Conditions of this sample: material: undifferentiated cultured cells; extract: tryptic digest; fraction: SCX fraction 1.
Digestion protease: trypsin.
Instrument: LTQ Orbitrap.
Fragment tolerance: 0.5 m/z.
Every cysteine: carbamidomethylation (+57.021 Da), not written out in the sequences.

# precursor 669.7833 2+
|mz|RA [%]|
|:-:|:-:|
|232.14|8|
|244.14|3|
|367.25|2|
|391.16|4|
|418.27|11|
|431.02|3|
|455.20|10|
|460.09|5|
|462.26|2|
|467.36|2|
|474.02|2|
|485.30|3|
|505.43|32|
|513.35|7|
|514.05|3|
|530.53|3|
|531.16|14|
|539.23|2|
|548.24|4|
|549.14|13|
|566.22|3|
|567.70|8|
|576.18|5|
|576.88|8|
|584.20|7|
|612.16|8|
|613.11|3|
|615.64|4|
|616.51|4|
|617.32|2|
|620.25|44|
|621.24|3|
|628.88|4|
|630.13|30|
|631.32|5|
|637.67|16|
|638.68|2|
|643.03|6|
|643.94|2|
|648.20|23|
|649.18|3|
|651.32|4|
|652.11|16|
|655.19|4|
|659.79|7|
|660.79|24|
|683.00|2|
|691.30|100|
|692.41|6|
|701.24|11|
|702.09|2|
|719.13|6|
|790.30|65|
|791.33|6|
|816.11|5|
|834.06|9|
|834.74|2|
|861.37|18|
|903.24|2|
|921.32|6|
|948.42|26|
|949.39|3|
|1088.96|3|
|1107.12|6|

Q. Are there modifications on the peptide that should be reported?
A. Yes. To be listed: oxidation on M4.

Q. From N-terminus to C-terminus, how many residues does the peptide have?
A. The peptide has 14 residues.

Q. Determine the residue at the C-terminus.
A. Arginine (R).

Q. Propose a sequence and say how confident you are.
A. GEGM[+15.9949]SAVADSGEGR
P(correct): 0.99

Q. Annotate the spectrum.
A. 232.14 (y2), 418.27 (y4), 505.43 (y5), 620.25 (y6), 691.30 (y7), 790.30 (y8), 861.37 (y9), 948.42 (y10), 548.24 (y11^2+), 576.88 (y12^2+), 244.14 (b3), 391.16 (b4), 549.14 (b6), 648.20 (b7), 719.13 (b8), 921.32 (b10), 567.70 (y12-H2O^2+), 460.09 (b5-H2O), 531.16 (b6-H2O), 630.13 (b7-H2O), 701.24 (b8-H2O), 903.24 (b10-H2O), 660.79 (precursor-H2O^2+), 621.24 (y6 isotope), 631.32 (b7-H2O isotope), 649.18 (b7 isotope), 692.41 (y7 isotope), 702.09 (b8-H2O isotope), 791.33 (y8 isotope), 949.39 (y10 isotope)

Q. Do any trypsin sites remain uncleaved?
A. None were missed.

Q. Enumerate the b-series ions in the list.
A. b3, b4, b6, b7, b8 and b10.

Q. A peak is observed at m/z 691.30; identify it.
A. m/z 691.30 is labelled y7, which refers to the last 7 residues (ADSGEGR), charge 1+.

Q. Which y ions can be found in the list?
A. y2, y4, y5, y6, y7, y8, y9, y10, y11 and y12.